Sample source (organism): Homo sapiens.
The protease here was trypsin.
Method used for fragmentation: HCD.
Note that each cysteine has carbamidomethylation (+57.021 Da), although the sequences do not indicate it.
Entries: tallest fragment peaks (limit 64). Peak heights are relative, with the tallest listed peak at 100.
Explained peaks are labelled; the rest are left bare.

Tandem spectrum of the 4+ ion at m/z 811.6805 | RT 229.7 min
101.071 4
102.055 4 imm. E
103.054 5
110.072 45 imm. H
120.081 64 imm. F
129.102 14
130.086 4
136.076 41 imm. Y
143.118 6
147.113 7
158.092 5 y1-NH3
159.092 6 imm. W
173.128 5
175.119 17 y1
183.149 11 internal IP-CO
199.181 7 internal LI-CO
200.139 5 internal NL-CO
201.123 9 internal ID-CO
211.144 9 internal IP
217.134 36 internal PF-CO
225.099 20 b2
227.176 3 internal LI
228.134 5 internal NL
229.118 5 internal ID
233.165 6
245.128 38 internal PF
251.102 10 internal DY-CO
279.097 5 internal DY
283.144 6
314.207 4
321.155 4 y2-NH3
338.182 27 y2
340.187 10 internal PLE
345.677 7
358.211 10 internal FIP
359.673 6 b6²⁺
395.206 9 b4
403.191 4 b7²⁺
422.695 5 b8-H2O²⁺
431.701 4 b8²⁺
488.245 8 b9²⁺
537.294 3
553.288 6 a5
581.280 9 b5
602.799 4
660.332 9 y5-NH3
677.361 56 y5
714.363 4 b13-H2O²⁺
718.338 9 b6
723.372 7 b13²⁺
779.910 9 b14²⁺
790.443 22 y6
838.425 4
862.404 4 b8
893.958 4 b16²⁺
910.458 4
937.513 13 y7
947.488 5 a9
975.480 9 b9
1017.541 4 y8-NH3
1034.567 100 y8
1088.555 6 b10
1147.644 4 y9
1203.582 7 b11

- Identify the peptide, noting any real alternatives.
  HSGLWHSGLIDKNLIDYFIPFLPLEYR [high, 99%]

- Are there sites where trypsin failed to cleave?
  The enzyme failed to cut after K12, giving a count of 1.

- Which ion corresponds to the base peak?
  That peak, m/z 1034.567, is y8: the last 8 residues (PFLPLEYR), charge 1+.

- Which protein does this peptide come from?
  Torsin-1B (TOR1B, O14657), residues 256 to 282.

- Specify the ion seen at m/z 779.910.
  The ion b14²⁺ accounts for m/z 779.910: the first 14 residues (HSGLWHSGLIDKNL), charge 2+.